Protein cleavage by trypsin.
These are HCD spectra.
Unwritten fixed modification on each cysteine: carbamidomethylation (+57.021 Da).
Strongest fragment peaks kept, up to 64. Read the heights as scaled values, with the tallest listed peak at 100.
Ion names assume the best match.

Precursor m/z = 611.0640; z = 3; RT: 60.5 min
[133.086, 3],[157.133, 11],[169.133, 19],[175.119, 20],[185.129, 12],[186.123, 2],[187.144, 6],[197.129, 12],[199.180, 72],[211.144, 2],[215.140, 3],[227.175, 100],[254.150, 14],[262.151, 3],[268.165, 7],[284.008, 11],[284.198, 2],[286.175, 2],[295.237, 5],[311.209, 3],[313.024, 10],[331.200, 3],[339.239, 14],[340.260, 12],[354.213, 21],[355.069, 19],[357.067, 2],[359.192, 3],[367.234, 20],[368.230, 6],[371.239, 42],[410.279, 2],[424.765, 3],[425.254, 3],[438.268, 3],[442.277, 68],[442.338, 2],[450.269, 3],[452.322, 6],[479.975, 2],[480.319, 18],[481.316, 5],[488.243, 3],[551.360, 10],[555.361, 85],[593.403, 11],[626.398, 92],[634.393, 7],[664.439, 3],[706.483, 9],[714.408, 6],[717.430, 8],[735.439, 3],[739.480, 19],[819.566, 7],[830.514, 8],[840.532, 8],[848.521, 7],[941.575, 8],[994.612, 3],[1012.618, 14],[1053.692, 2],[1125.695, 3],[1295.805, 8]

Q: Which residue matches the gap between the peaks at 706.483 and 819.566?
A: The difference is 113.083, which corresponds to leucine or isoleucine (L/I), residue mass 113.084.

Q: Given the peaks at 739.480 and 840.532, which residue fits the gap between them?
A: Measured gap 101.052 versus residue mass 101.048: a match to threonine (T).

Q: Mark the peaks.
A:
175.119 → y1
371.239 → y3
186.123 → y3(2+)
442.277 → y4
555.361 → y5
626.398 → y6
739.480 → y7
840.532 → y8
941.575 → y9
1012.618 → y10
1125.695 → y11
1295.805 → y13
227.175 → b2
340.260 → b3
593.403 → b6
706.483 → b7
819.566 → b8
354.213 → y3-NH3
425.254 → y4-NH3
994.612 → y10-H2O
199.180 → a2
157.133 → int. IA-CO
169.133 → int. PV-CO
185.129 → int. IA
187.144 → int. TL-CO
197.129 → int. PV
211.144 → int. LP
215.140 → int. TL
254.150 → int. PVG
268.165 → int. APV
284.198 → int. GLI
286.175 → int. IAT
367.234 → int. LPVG
480.319 → int. PVGLI

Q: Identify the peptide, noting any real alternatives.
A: LILPVGLIATTLAIAPVR
Match probability: 99%